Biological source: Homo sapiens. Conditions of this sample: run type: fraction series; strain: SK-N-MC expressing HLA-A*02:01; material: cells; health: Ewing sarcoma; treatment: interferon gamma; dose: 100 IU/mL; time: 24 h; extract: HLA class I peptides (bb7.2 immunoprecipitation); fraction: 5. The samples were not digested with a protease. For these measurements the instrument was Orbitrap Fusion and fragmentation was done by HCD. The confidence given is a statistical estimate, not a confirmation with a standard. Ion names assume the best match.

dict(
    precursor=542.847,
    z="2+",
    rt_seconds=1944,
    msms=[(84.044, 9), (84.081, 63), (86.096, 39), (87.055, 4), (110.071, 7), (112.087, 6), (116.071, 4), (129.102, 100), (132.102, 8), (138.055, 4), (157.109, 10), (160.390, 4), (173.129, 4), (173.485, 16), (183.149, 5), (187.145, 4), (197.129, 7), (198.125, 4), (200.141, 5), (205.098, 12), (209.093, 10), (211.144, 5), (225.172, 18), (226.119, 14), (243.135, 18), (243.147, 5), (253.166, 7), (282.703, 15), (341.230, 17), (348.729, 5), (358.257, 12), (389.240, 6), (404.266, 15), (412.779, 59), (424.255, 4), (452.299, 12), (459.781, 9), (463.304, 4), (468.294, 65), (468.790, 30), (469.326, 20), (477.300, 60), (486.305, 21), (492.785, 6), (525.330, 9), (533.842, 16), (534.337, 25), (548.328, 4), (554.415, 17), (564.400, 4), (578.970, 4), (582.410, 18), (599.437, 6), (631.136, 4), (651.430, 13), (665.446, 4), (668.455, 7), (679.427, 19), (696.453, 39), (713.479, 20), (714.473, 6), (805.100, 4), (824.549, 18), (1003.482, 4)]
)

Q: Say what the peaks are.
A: 132.10 y1; 389.24 y3; 341.23 b3; 469.33 b4; 582.41 b5; 696.45 b6; 348.73 b6++; 824.55 b7; 412.78 b7++; 477.30 b8++; 243.14 y2-H2O; 253.17 b2-NH3; 452.30 b4-NH3; 564.40 b5-H2O; 282.70 b5-H2O++; 679.43 b6-NH3; 404.27 b7-NH3++; 468.29 b8-H2O++; 468.79 b8-NH3++; 554.42 a5; 668.46 a6; 533.84 parent-H2O++; 534.34 parent-NH3++; 200.14 int AK; 243.15 int NK; 84.04 immonium E-H2O; 84.08 immonium K-NH3; 86.10 immonium L/I; 87.06 immonium N; 112.09 immonium R-NH3

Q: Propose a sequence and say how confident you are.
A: RLAKLNKEL
How sure: confident